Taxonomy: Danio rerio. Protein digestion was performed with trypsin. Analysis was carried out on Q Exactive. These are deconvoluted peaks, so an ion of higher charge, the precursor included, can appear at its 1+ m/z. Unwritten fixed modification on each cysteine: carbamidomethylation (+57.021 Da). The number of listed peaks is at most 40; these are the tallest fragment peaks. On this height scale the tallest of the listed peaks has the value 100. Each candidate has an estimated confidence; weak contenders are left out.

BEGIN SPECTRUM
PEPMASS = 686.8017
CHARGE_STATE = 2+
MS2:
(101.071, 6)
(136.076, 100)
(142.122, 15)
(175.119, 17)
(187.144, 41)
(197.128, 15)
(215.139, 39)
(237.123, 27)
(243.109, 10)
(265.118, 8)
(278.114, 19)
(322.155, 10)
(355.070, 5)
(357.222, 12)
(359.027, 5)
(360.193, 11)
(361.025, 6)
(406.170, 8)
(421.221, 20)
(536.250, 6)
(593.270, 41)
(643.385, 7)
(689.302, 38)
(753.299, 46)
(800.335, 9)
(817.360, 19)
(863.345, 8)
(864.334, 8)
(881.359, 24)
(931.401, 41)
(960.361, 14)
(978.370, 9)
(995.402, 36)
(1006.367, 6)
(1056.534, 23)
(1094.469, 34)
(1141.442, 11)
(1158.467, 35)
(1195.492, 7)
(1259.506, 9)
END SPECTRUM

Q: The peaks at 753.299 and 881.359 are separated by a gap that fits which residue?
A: Subtraction gives 128.060, which matches the residue mass of glutamine (Q) (128.059).

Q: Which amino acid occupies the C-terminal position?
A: Arginine (R)

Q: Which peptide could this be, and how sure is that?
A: ITYNQCGDVM(+15.99)R
Match probability: 99%

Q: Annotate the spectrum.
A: 175.119 y1 | 322.155 y2 | 421.221 y3 | 536.250 y4 | 593.270 y5 | 753.299 y6 | 881.359 y7 | 995.402 y8 | 1158.467 y9 | 1259.506 y10 | 215.139 b2 | 357.222 y3-64 | 689.302 y6-64 | 817.360 y7-64 | 863.345 y7-18 | 864.334 y7-17 | 931.401 y8-64 | 978.370 y8-17 | 1094.469 y9-64 | 1141.442 y9-17 | 197.128 b2-18 | 360.193 b3-18 | 187.144 a2 | 237.123 int. TY-28 | 243.109 int. NQ | 265.118 int. TY | 278.114 int. YN | 406.170 int. YNQ | 101.071 imm Q | 136.076 imm Y